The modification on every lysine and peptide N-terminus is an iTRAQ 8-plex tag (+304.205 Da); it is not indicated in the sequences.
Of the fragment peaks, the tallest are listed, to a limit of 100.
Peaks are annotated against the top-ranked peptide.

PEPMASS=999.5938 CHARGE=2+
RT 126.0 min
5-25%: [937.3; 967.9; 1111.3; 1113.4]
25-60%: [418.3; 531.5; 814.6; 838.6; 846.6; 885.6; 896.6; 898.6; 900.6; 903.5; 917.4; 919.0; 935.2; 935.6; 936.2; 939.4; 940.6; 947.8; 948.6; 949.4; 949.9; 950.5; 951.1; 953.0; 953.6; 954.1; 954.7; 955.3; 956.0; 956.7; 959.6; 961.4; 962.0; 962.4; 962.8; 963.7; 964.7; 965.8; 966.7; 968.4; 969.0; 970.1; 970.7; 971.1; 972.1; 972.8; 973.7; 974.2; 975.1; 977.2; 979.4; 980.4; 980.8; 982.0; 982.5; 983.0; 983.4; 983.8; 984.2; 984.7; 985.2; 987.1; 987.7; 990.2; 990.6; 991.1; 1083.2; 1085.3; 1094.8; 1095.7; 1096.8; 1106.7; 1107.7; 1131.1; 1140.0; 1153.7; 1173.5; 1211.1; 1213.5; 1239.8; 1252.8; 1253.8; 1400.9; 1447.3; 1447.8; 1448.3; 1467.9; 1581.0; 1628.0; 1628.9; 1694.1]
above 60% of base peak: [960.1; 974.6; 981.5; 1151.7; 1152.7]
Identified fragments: no assignments
First choice: not identified
Measured neutral mass: 1997.173 Da

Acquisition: The sample originates from Rattus norvegicus. Conditions of this sample: strain: Sprague Dawley; material: primary neonatal cardiomyocytes; treatment: anti-Flag immunoprecipitation; medium: DMEM/F12 with 10% fetal bovine serum; mixed conditions: 3 Flag-MEF2A transfected and 3 non-transfected control IPs. The protease used was trypsin. Acquisition details: instrument Orbitrap Fusion, fragmentation CID. Expect fragment mass errors of up to 0.5 m/z.